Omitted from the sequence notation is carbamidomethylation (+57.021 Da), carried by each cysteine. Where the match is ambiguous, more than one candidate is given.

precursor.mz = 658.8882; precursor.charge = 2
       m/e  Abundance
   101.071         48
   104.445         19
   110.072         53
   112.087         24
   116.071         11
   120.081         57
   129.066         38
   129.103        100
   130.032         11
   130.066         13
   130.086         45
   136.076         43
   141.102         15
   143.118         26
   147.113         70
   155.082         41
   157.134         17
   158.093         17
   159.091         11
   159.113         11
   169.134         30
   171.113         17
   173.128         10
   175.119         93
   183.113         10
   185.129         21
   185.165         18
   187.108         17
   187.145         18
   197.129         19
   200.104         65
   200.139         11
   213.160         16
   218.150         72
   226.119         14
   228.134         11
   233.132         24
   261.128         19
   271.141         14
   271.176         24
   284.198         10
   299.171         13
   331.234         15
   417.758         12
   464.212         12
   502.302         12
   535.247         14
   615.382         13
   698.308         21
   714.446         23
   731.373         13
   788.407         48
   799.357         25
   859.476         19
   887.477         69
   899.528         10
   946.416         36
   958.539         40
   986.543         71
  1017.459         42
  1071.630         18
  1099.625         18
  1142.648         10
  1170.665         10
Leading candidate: RVQAFEGVVIAK
Probability: 99%
Formula: C60H101N17O16
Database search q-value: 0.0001
Protein match: Large ribosomal subunit protein bL19 (rplS, Q7WGW8)
Location: 43-54
Order not fixed by the main ion series: R1-G7
Peak annotations: 129.103 is y(1)-H2O; 218.150 is y(2); 986.543 is b(9); 147.113 is y(1); 887.477 is b(8); 120.081 is Imm-F; 788.407 is b(7); 101.071 is Imm-Q; 130.086 is y(1)-NH3; 112.087 is Imm-R-NH3; 859.476 is a(8); 1099.625 is b(10); 1071.630 is a(10); 331.234 is y(3); 299.171 is int VQA; 200.139 is y(2)-H2O; 284.198 is int VIA; 1170.665 is b(11); 1142.648 is y(11)-H2O

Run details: Origin (species): Bordetella bronchiseptica. Conditions of this sample: material: cells; medium: Stainer-Scholte medium. Enzymatic digestion was performed using trypsin. Measured on Q Exactive.